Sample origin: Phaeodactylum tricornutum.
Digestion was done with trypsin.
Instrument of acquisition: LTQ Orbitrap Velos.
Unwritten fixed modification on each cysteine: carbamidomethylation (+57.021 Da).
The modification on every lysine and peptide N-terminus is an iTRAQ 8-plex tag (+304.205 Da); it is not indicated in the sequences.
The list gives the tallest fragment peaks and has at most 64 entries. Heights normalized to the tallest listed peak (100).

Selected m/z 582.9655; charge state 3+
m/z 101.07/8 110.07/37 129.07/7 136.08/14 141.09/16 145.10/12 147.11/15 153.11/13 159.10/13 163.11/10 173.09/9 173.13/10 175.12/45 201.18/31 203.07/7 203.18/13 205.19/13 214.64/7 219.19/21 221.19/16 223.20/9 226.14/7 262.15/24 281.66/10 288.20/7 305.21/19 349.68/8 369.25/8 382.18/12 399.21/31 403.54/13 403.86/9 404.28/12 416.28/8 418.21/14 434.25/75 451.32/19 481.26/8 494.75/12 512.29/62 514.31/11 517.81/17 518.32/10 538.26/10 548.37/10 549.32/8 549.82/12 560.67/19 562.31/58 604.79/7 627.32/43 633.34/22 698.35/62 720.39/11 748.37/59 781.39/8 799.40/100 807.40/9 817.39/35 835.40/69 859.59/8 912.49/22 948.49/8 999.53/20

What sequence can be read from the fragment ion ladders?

With m/z 582.9655 and charge 3+, the precursor has a neutral mass of 1745.875 Da.

y series, C-terminal residue first, counted from water plus a proton (19.018):
y1 175.12: +156.10 = R
y2 262.15: +87.03 = S
y3 399.21: +137.06 = H
y4 512.29: +113.08 = L/I
y5 627.32: +115.03 = D
y6 698.35: +71.03 = A
y7 799.40: +101.05 = T
y8 912.49: +113.09 = L/I
y9 999.53: +87.04 = S
Taking the last y ion from MH+ leaves 747.35 = unidentified residues

b ions: N-terminus first, starting mass one proton (1.007):
b1 434.25: +433.24 = E with the terminal +304.21
b2 562.31: +128.06 = Q
b3 633.34: +71.03 = A
b4 748.37: +115.03 = D
b5 835.40: +87.03 = S
b6 948.49: +113.09 = L/I

The match is the peptide EQADSLTADLHSR. Its calculated mass is 1745.885 Da. These steps cannot tell L from I.

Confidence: 0.99
Identified fragments: y1 +R at 175.12 | y2 +S at 262.15 | y3 +H at 399.21 | y4 +L at 512.29 | y5 +D at 627.32 | y6 +A at 698.35 | y6(2+) at 349.68 | y7 +T at 799.40 | y8 +L at 912.49 | y9 +S at 999.53 | b1 +E at 434.25 | b2 +Q at 562.31 | b3 +A at 633.34 | b4 +D at 748.37 | b5 +S at 835.40 | b6 +L at 948.49 | y3-17 at 382.18 | y7-18 at 781.39 | b5-18 at 817.39 | int TA at 173.09 | int DS at 203.07 | Imm-Q at 101.07 | Imm-H at 110.07